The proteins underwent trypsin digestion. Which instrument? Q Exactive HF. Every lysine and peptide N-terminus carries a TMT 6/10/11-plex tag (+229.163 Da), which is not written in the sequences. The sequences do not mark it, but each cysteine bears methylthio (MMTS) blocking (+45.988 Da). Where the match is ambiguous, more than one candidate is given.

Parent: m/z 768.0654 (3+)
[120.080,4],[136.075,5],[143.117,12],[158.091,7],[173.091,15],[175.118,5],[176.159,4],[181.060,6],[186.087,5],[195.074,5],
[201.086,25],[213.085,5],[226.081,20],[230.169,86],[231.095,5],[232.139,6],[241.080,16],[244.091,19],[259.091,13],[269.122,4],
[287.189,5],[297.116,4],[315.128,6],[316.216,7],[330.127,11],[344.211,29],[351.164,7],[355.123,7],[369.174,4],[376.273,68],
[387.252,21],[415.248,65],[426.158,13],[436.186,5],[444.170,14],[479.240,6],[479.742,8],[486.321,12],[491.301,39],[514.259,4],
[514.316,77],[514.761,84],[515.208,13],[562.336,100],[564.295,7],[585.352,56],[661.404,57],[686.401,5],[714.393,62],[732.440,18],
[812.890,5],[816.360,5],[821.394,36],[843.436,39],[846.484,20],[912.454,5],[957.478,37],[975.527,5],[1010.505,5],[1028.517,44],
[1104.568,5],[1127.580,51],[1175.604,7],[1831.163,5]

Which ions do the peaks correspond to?
376.27 is y1 | 491.30 is y2 | 562.34 is y3 | 661.40 is y4 | 732.44 is y5 | 846.48 is y6 | 975.53 is y7 | 1104.57 is y8 | 1175.60 is y9 | 344.21 is b1 | 415.25 is b2 | 514.32 is b3 | 585.35 is b4 | 714.39 is b5 | 843.44 is b6 | 957.48 is b7 | 1028.52 is b8 | 1127.58 is b9 | 1010.51 is b8-H2O | 316.22 is a1 | 387.25 is a2 | 486.32 is a3 | 686.40 is a5 | 158.09 is int NA-CO | 173.09 is int AE-CO | 186.09 is int NA | 201.09 is int AE | 226.08 is int EN-H2O | 231.10 is int EE-CO | 241.08 is int EE-H2O | 244.09 is int EN | 259.09 is int EE | 297.12 is int ENA-H2O | 315.13 is int ENA | 330.13 is int AEE | 444.17 is int AEEN | 230.17 is intact tag

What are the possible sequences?
#1 NAVAEENAVAEENAVADK, near certain

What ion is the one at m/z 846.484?
Identity of m/z 846.484: y6 - the last 6 residues (NAVADK), charge 1+.

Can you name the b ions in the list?
b1, b2, b3, b4, b5, b6, b7, b8 and b9.